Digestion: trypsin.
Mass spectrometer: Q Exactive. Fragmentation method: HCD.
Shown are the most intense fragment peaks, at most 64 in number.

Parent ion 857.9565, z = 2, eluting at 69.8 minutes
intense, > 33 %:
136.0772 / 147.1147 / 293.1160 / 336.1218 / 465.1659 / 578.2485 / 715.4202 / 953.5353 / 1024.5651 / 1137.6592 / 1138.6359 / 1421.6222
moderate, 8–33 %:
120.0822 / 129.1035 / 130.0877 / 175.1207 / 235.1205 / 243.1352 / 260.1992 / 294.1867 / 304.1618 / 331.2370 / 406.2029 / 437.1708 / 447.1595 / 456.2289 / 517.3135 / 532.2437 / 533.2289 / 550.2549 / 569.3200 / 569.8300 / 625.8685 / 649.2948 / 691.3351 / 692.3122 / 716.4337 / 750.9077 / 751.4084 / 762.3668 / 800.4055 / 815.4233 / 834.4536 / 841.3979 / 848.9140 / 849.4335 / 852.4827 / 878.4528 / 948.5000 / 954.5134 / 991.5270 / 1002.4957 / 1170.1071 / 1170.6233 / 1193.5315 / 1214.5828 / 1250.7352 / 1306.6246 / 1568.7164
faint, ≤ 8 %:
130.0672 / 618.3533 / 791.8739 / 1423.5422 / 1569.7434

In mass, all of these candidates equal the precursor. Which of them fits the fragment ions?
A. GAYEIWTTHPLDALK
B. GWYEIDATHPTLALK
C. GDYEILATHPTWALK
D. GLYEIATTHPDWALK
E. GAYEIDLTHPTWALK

Candidate C. Matching the b and y ions to the spectrum gives 3 for A, 4 for B, 18 for C, 5 for D and 10 for E.

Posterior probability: 99%
Ion assignments: {"imm Y": 136.0772, "y10": 1137.6592, "y9": 1024.5651, "y6": 715.4202, "b4": 465.1659, "int YE": 293.1160, "y1": 147.1147, "b3": 336.1218, "y8": 953.5353, "b5": 578.2485, "y1-H2O": 129.1035, "y7": 852.4827, "y11": 1250.7352, "p-NH3 2+": 849.4335, "y1-NH3": 130.0877, "b6": 691.3351, "a4": 437.1708, "int YEI": 406.2029, "y10 2+": 569.3200, "y2": 260.1992, "y7-H2O": 834.4536, "a5": 550.2549, "int HP": 235.1205, "int PTWA": 456.2289, "y3": 331.2370, "y4": 517.3135, "b4-H2O": 447.1595, "y11 2+": 625.8685, "b7": 762.3668, "int EI": 243.1352, "y5": 618.3533}